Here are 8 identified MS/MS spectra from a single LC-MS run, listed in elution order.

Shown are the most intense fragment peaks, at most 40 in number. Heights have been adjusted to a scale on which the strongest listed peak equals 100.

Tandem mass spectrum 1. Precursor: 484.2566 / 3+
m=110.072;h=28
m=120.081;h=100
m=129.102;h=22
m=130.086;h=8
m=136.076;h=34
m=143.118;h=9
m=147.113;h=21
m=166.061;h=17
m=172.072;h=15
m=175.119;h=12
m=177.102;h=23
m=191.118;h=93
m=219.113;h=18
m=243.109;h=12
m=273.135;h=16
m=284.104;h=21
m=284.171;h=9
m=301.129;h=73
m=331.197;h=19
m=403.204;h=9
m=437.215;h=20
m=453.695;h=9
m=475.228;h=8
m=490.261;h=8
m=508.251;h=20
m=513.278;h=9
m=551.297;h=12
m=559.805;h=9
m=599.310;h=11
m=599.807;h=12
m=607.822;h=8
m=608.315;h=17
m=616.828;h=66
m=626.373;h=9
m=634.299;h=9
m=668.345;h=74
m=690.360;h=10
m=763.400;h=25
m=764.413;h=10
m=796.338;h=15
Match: AFNQNIHLTQHK
ID confidence: high, 99%
Could also be: -
Chemical formula: C64H99N21O18
Intensity explained: 48%
Annotated peaks: 120.081 Imm-F; 191.118 a2; 616.828 y10^2; 110.072 Imm-H; 129.102 y1-H2O; 147.113 y1; 219.113 b2; 608.315 y10-NH3^2; 243.109 internal NQ; 551.297 y9-NH3^2; 690.360 y11^2; 284.171 y2; 513.278 y4; 559.805 y9^2; 607.822 y10-H2O^2; 130.086 y1-NH3

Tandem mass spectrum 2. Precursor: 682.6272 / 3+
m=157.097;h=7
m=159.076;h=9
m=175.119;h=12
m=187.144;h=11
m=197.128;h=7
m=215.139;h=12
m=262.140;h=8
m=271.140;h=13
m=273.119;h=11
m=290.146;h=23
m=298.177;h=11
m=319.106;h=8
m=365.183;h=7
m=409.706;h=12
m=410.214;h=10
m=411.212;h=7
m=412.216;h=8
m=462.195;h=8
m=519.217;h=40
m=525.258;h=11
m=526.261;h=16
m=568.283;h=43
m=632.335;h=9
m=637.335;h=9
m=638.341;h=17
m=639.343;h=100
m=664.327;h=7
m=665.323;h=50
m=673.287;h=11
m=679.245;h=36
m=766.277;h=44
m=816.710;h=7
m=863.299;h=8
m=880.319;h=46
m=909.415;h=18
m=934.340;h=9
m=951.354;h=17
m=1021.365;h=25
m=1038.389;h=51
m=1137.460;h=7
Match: ITTFQSC(+57.02)AVSANSC(+57.02)GGDDR
ID confidence: high, 99%
Could also be: -
Chemical formula: C80H128N26O33S2
Intensity explained: 53%
Annotated peaks: 1038.389 y10; 880.319 y8; 766.277 y7; 519.217 y5; 679.245 y6; 1021.365 y10-NH3; 290.146 y2; 909.415 b8; 951.354 y9; 175.119 y1; 215.139 b2; 273.119 y2-NH3; 187.144 a2; 298.177 b3-H2O; 159.076 internal SA; 863.299 y8-NH3; 462.195 y4; 319.106 internal SC(+57.02)A; 1137.460 y11; 197.128 b2-H2O

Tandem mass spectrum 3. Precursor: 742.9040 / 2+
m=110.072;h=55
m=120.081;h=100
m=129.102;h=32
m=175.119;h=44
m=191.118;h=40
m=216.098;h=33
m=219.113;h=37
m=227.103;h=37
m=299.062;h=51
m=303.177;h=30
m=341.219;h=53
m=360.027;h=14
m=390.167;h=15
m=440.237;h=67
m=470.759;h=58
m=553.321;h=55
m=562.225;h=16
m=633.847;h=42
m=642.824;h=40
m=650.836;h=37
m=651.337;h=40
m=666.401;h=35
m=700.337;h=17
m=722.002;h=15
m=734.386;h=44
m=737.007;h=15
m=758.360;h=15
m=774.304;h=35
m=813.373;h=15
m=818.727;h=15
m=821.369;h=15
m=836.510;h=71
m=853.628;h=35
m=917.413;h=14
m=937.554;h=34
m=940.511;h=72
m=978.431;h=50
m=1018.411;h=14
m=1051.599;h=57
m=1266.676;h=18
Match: AFSQNTGLILHQR
ID confidence: high, 99%
Could also be: -
Chemical formula: C65H105N21O19
Intensity explained: 51%
Annotated peaks: 120.081 Imm-F; 836.510 y7; 440.237 y3; 1051.599 y9; 553.321 y4; 110.072 Imm-H; 734.386 prec-NH3^2; 175.119 y1; 633.847 y11^2; 191.118 a2; 219.113 b2; 666.401 y5; 937.554 y8; 216.098 internal SQ; 303.177 y2; 1266.676 y11

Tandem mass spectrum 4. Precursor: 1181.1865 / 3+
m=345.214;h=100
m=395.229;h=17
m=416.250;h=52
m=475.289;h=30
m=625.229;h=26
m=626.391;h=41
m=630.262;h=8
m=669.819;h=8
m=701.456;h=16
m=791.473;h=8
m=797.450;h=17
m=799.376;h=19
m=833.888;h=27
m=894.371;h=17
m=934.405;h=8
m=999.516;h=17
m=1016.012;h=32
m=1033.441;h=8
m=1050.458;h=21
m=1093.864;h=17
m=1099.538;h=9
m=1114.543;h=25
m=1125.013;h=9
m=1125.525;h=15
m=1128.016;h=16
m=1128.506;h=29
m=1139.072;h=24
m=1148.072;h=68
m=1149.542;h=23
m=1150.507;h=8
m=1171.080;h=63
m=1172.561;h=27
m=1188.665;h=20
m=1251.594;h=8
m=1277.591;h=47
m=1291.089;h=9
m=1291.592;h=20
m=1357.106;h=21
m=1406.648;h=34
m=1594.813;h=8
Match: YM(+15.99)AENPTAGVVQEEEEDNLEYDSDGNPIAPTK
ID confidence: fairly high, 90%
Could also be: -
Chemical formula: C149H225N37O61S
Intensity explained: 44%
Annotated peaks: 345.214 y3; 416.250 y4; 1277.591 b12; 626.391 y6; 1406.648 b13; 625.229 b5; 1114.543 y11; 1149.542 b11; 1050.458 b10; 894.371 b8; 999.516 y10; 797.450 y8; 1033.441 b10-NH3

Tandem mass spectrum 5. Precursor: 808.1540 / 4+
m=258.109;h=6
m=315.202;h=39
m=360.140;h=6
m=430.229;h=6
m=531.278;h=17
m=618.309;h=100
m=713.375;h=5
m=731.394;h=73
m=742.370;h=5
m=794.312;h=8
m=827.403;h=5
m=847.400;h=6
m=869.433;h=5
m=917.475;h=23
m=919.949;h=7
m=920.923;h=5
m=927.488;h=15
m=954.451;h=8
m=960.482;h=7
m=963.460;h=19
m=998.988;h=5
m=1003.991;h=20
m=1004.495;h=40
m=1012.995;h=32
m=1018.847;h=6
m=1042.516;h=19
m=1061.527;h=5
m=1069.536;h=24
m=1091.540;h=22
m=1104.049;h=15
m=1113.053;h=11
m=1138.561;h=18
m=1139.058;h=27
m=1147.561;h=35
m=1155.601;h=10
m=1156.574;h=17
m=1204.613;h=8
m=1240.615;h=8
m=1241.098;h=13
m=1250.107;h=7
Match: SSTFLSHSISNQANVHQSVISSWLSTDPAK selected as M+1
ID confidence: fairly high, 90%
Could also be: -
Chemical formula: C140H218N40O48
Intensity explained: 82%
Annotated peaks: 618.309 y6; 731.394 y7; 1004.495 y9; 315.202 y3; 1147.561 b22-H2O^2; 1012.995 b19^2; 1069.536 b20^2; 917.475 y8; 1091.540 y10; 1003.991 b19-H2O^2; 963.460 b18^2; 531.278 y5; 1156.574 b22^2; 1104.049 b21-H2O^2; 1241.098 b23-NH3^2; 1113.053 b21^2; 1240.615 b23-H2O^2; 1204.613 y11; 954.451 b18-H2O^2; 919.949 b17^2; 960.482 b9; 258.109 b3-H2O; 847.400 b8; 430.229 y4; 1018.847 y28^3; 742.370 b21^3; 713.375 y7-H2O; 869.433 y24^3

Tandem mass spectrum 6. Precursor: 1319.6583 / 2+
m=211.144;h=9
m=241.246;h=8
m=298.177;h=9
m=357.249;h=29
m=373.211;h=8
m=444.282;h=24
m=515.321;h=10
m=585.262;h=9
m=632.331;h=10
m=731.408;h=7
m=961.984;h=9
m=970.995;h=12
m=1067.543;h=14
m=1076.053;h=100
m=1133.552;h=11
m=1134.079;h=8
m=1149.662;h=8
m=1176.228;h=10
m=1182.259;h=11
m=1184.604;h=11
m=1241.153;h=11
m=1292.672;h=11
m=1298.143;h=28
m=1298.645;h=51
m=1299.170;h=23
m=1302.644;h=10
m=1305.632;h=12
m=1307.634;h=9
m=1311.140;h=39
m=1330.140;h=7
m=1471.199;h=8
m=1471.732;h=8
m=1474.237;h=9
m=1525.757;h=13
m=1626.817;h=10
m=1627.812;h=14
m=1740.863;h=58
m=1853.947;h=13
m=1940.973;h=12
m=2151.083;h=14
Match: (+43.01)-DITDPLSLNTC(+57.02)TDEGHVVLASPLK
ID confidence: high, 99%
Could also be: -
Chemical formula: C112H184N30O41S
Intensity explained: 62%
Annotated peaks: 1076.053 y20^2; 1740.863 y16; 1311.140 prec-NH3^2; 357.249 y3; 444.282 y4; 2151.083 y20; 1067.543 y20-NH3^2; 1627.812 y15 M+1; 1525.757 y14; 1853.947 y17; 1940.973 y18; 970.995 y18^2; 1133.552 y21^2; 1626.817 y15; 515.321 y5; 961.984 y18-H2O^2; 211.144 internal PL; 298.177 internal PLS; 585.262 b5; 1149.662 y11

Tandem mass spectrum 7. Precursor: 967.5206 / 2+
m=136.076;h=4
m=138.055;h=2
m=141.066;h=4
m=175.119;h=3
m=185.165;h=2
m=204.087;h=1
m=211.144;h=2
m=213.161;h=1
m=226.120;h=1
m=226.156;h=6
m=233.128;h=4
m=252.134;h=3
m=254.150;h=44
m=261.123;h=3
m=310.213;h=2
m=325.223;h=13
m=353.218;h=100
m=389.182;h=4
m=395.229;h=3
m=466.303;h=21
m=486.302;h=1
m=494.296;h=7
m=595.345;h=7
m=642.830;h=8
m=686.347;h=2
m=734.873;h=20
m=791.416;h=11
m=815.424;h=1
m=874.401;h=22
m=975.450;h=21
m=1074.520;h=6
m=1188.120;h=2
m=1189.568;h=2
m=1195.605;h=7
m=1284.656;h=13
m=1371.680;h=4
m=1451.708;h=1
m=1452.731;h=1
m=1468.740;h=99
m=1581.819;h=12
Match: (+43.01)-PLVLPSPLVTPGSNSQER
ID confidence: high, 99%
Could also be: -
Chemical formula: C84H140N24O28
Intensity explained: 92%
Annotated peaks: 353.218 b3; 1468.740 y14; 254.150 b2; 874.401 y8; 975.450 y9; 466.303 b4; 734.873 y14^2; 1284.656 y12; 325.223 a3; 1581.819 y15; 791.416 y15^2; 642.830 y12^2; 595.345 internal PSPLVT; 494.296 internal PSPLV; 1074.520 y10; 226.156 a2; 1371.680 y13; 141.066 b1; 395.229 internal LPSP; 175.119 y1; 185.165 internal LV-CO; 310.213 internal VLP; 686.347 y13^2; 211.144 internal LP; 1451.708 y14-NH3; 213.161 internal LV

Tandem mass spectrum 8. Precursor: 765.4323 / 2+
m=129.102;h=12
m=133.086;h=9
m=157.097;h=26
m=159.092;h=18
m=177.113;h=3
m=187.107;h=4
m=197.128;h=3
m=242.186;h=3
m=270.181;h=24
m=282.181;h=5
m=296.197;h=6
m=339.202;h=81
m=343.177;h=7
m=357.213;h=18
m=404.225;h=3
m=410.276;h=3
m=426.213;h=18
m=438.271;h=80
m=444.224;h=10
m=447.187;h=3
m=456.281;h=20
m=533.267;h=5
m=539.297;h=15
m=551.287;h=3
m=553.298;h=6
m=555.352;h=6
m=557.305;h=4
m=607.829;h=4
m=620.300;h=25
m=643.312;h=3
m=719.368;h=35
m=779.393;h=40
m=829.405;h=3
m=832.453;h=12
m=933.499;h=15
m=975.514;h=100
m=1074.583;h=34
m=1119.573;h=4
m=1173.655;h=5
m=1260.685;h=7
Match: (+43.01)-LLSVVPVPEGYSVK
ID confidence: high, 99%
Could also be: -
Chemical formula: C71H116N16O21
Intensity explained: 70%
Annotated peaks: 975.514 y9; 339.202 b3-H2O; 438.271 b4-H2O; 779.393 y7; 1074.583 y10; 157.097 b1; 270.181 b2; 456.281 b4; 357.213 b3; 129.102 a1; 1260.685 y12; 555.352 b5; 553.298 y5; 296.197 internal VVP; 1173.655 y11; 187.107 internal SV; 447.187 internal PEGY; 197.128 internal VP; 643.312 internal PVPEGY; 242.186 a2

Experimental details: The sample material stems from Homo sapiens. Digestion protease: trypsin. For these spectra the fragmentation method was HCD.